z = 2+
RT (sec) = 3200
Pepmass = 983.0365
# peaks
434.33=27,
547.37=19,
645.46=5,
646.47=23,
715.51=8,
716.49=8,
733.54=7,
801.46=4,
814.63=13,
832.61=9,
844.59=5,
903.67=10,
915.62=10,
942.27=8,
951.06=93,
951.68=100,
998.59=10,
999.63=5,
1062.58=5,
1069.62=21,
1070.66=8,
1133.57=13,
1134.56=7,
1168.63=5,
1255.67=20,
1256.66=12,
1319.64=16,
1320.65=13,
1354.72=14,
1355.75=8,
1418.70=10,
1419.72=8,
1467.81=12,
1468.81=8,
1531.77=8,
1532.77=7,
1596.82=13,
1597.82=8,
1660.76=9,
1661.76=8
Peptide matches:
1) [iTRAQ8plex]-EIVSVAM[Oxidation]AQALEEVR [99%]
Error: +1.5 ppm
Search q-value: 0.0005
Order taken from the database: Q9-A10, L11-R15
Marked peaks:
ion	m/z
b1	434.33
b2	547.37
y5	645.46
b3	646.47
b4-18	715.51
b4	733.54
b5-18	814.63
b5	832.61
y7	844.59
b6	903.67
y8	915.62
y9	1062.58
y10	1133.57
y10 iso1	1134.56
y12	1319.64
y13	1418.70
y13 iso1	1419.72
y14	1531.77
y14 iso1	1532.77

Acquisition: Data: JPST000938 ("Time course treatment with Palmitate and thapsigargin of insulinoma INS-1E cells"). Organism: Rattus rattus. Experimental condition: material: INS-1E insulinoma cells; strain: INS-1E. Digestion was done with trypsin. Mass spectrometer LTQ Orbitrap Velos, fragmentation CID. Expect fragment mass errors of up to 0.5 m/z.